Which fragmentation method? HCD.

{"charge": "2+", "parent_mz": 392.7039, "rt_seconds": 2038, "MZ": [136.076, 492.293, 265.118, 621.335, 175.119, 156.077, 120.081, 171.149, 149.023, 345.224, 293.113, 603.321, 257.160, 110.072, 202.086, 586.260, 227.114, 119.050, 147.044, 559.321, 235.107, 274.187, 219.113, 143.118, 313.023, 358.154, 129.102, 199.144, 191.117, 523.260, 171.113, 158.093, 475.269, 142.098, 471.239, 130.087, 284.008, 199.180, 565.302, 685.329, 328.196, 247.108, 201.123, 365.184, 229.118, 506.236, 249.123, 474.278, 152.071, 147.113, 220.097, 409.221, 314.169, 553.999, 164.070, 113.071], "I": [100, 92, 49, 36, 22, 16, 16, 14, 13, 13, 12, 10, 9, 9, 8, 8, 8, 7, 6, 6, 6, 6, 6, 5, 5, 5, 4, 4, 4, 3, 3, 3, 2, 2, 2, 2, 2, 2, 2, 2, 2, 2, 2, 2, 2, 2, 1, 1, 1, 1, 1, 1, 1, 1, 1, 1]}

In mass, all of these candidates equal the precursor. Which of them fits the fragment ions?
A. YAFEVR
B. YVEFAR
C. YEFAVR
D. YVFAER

C, YEFAVR.

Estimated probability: 99%
Interpreted peaks: [(120.081, "imm. F"), (136.076, "imm. Y"), (143.118, "int(AV-28)"), (158.093, "y1-17"), (171.113, "int(AV)"), (175.119, "y1"), (191.117, "int(FA-28)"), (219.113, "int(FA)"), (257.160, "y2-17"), (265.118, "a2"), (274.187, "y2"), (293.113, "b2"), (328.196, "y3-17"), (345.224, "y3"), (475.269, "y4-17"), (492.293, "y4"), (603.321, "y5-18"), (621.335, "y5")]